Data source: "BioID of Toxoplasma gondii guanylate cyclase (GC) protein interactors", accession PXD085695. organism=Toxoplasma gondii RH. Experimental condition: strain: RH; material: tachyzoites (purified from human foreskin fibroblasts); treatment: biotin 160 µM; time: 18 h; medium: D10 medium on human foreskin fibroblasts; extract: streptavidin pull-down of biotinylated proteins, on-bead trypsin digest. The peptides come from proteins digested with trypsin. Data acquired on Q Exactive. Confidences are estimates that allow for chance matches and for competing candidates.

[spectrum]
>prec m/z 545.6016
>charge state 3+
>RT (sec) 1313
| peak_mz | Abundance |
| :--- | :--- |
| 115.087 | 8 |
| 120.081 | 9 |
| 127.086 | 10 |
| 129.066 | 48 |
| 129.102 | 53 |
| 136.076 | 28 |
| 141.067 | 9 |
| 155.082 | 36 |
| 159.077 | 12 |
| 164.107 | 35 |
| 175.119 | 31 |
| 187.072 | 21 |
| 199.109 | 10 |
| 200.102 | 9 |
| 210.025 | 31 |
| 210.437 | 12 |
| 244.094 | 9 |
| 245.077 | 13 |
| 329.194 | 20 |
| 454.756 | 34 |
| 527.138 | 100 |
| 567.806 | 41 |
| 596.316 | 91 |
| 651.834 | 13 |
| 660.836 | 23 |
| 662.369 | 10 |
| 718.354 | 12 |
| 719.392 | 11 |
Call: AGADEGPEATGPPRPGR
Confidence in the match: near certain, 99%
Mods: none
Monoisotopic mass: 1633.7808 Da
Backbone bonds with an ion: 8 of 16
Neutral mass: 1633.783 Da
Stretches of unproven order: A1-G2, P7-E8, A9-R14, P15-G16
Peak assignments: 596.316 -> y12++; 129.066 -> b2; 567.806 -> y11++; 155.082 -> internal GP; 454.756 -> y9++; 175.119 -> y1; 660.836 -> y13++; 187.072 -> internal AD; 329.194 -> y3; 245.077 -> internal DE; 651.834 -> y13-H2O++; 159.077 -> internal TG; 718.354 -> y14++; 719.392 -> y7-NH3; 662.369 -> y6-NH3; 127.086 -> internal GP-CO; 200.102 -> b3; 244.094 -> internal GAD; 141.067 -> internal TG-H2O